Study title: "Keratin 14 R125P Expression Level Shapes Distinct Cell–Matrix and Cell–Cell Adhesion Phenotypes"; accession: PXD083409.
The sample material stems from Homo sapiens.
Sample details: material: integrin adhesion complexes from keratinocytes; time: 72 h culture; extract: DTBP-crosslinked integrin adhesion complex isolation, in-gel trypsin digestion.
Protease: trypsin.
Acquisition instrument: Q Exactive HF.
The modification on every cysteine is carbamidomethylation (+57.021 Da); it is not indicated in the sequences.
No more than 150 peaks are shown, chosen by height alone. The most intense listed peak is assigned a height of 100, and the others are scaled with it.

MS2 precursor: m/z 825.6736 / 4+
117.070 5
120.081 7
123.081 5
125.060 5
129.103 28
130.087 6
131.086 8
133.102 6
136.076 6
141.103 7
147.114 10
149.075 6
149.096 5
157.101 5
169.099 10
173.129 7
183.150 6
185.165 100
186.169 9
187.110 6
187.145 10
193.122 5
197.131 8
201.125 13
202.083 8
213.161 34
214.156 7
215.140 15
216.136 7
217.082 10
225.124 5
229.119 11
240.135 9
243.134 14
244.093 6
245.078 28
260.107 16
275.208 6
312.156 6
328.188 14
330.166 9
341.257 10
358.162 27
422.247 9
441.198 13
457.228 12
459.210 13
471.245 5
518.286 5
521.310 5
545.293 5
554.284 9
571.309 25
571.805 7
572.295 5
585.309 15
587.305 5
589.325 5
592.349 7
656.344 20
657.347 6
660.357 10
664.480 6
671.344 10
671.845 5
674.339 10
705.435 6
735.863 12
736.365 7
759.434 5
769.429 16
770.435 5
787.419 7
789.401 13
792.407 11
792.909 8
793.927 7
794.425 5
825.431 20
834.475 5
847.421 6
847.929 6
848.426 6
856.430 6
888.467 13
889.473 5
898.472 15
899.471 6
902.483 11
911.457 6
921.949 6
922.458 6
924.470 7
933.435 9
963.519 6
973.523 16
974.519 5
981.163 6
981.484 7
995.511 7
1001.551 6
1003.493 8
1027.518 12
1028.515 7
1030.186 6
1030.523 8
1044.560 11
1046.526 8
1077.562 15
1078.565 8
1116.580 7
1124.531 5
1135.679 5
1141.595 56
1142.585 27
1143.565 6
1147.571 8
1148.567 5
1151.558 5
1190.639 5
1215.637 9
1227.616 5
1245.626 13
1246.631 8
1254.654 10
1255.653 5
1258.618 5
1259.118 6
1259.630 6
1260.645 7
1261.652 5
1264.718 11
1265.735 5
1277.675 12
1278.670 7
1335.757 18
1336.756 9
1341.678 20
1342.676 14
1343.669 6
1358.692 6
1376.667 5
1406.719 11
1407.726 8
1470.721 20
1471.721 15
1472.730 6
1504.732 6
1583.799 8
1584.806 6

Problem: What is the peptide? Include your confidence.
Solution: VLDELTLSKTDLEMQIESLNEELAYM[Oxidation]KK
Conf.: 0.99

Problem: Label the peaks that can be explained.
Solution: 147.114: y1, 275.208: y2, 422.247: y3, 585.309: y4, 656.344: y5, 769.429: y6, 898.472: y7, 1027.518: y8, 1254.654: y10, 1341.678: y11, 671.344: y11++, 1470.721: y12, 735.863: y12++, 1583.799: y13, 792.407: y13++, 856.430: y14++, 921.949: y15++, 1258.618: y21++, 213.161: b2, 328.188: b3, 457.228: b4, 1215.637: b11, 129.103: y1-H2O, 130.087: y1-NH3, 521.310: y4-CH4SO, 592.349: y5-CH4SO, 705.435: y6-CH4SO, 834.475: y7-CH4SO, 963.519: y8-CH4SO, 1077.562: y9-CH4SO, 1124.531: y9-NH3, 1190.639: y10-CH4SO, 1277.675: y11-CH4SO, 1406.719: y12-CH4SO, 847.421: y14-H2O++, 1504.732: b26-NH3++, 185.165: a2, 312.156: int(TDL-H2O), 330.166: int(TDL), 358.162: int(LDE), 459.210: int(DELT), 471.245: int(LDEL), 136.076: Imm-Y, 186.169: a2 iso1, 657.347: y5 iso1, 671.845: y11++ iso1, 736.365: y12++ iso1, 770.435: y6 iso1, 792.909: y13++ iso1, 847.929: y14-H2O++ iso1, 848.426: y14-H2O++ iso2, 899.471: y7 iso1, 922.458: y15++ iso1, 1028.515: y8 iso1, 1078.565: y9-CH4SO iso1, 1255.653: y10 iso1, 1259.118: y21++ iso1, 1259.630: y21++ iso2, 1278.670: y11-CH4SO iso1, 1342.676: y11 iso1, 1343.669: y11 iso2, 1407.726: y12-CH4SO iso1, 1471.721: y12 iso1, 1472.730: y12 iso2, 1584.806: y13 iso1

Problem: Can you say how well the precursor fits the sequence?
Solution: Calc. m/z 825.6714, error +2.7 ppm.